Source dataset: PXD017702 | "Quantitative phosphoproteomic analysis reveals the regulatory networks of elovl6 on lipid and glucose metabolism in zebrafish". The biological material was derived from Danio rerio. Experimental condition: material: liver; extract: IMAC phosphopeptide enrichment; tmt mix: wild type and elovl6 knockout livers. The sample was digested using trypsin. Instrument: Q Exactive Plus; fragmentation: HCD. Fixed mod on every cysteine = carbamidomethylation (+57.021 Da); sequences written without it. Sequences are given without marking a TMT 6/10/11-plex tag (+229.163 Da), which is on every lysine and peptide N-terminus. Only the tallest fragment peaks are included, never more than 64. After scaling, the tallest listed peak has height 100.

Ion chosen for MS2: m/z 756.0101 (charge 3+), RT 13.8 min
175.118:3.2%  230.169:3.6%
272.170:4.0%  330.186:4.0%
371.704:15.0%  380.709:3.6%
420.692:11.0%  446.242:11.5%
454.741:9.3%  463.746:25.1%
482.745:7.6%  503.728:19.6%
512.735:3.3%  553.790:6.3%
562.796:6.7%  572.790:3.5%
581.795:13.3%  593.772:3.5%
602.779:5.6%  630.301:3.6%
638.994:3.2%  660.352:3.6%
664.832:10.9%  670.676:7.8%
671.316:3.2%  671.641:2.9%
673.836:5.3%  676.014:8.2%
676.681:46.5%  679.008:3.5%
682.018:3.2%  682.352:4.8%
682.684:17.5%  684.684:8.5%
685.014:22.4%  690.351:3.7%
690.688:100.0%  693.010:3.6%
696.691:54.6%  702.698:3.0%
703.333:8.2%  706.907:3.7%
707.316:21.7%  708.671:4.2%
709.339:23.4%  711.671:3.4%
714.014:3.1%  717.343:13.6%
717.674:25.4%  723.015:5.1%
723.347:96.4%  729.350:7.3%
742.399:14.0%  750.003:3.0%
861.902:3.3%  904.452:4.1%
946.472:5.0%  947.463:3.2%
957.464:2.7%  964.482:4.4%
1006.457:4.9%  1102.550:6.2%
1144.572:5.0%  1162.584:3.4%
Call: TDGRT[Phospho]PS[Phospho]PTPAAHCRPR
Confidence: good
Close rivals: TDGRT[Phospho]PSPT[Phospho]PAAHCRPR - speculative
PTMs: phosphorylation on T5 and phosphorylation on S7 | Molecular formula: C84[13C]4H147N30[15N]O33P2S | Explained intensity: 33% | Bonds covered: 7 of 16 | Species: Danio rerio | Measured neutral mass: 2265.008 Da | Residues the ladder does not order: T1-D2, G3-R4, P6-S7, P8-T9, P10-R15
Matched peaks (best match):
175.118: y1
230.169: tag ion
272.170: y2
330.186: b4(2+)
371.704: b5-H3PO4(2+)
420.692: b5(2+)
446.242: b2
482.745: y8(2+)
503.728: b7-H3PO4(2+)
572.790: y10-H2O(2+)
581.795: y10(2+)
602.779: b9-H3PO4(2+)
664.832: y12-H3PO4(2+)
723.347: parent-H3PO4(3+)
742.399: b5-H3PO4
750.003: parent-H2O(3+)
861.902: y15-H3PO4(2+)
947.463: y8-NH3
964.482: y8
1006.457: b7-H3PO4
1144.572: y10-H2O
1162.584: y10